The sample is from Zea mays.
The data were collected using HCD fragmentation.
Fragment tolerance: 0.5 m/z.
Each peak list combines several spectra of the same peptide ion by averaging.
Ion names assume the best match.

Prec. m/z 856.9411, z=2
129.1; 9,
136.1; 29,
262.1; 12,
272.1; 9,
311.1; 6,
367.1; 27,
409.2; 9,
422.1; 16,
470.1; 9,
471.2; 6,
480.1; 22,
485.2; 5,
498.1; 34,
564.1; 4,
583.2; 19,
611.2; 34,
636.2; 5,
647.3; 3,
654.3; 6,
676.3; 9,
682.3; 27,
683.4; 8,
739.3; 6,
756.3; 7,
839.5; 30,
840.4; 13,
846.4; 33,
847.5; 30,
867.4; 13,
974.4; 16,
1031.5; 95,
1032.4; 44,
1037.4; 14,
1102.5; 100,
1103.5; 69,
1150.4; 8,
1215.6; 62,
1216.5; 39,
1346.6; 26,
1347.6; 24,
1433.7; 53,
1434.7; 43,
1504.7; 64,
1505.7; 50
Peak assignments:
mz,ion
1102.5,y11
1031.5,y10
1103.5,y11 M+1
1504.7,y15
1215.6,y12
1433.7,y14
1505.7,y15 M+1
1032.4,y10 M+1
1434.7,y14 M+1
1216.5,y12 M+1
611.2,b6
498.1,b5
846.4,y8
682.3,b7
367.1,b4
1346.6,y13
1347.6,y13 M+1
480.1,b5-H2O
583.2,a6
974.4,y9
1037.4,b11
867.4,b9
262.1,b3-H2O
272.1,y2-H2O
676.3,y6
470.1,a5
1150.4,b12
683.4,b7 M+1
654.3,a7
739.3,b8
Match: AHASMLAGQGLITATDR - confident, 99%
Modifications: none; Chemical formula: C71H121N23O24S; Intensity explained: 85%